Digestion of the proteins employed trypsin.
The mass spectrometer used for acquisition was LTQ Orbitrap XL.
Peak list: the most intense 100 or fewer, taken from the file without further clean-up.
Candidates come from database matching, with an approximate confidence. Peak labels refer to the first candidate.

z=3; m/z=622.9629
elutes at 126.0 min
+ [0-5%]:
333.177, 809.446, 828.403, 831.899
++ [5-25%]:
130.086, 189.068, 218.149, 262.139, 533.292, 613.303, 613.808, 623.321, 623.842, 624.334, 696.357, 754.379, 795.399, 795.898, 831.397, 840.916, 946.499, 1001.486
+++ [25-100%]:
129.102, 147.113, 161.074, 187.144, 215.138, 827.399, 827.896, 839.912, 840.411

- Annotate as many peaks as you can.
  147.113 -> y1 +K, 262.139 -> y2 +D, 333.177 -> y3 +A, 533.292 -> y5 +SL, 696.357 -> y6 +Y, 809.446 -> y7 +L, 946.499 -> y8 +H, 754.379 -> y13²⁺, 839.912 -> y15²⁺ +GN, 189.068 -> b2 +GM, 129.102 -> y1-H2O, 130.086 -> y1-NH3, 831.397 -> y15-NH3²⁺, 161.074 -> a2, 831.899 -> y15-NH3²⁺ isotope, 840.411 -> y15²⁺ isotope, 840.916 -> y15²⁺ 2nd isotope

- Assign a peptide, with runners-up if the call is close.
  GMGNGDNFKHLYSLADK 99%

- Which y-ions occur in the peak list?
  y1, y2, y3, y5, y6, y7, y8, y13 and y15.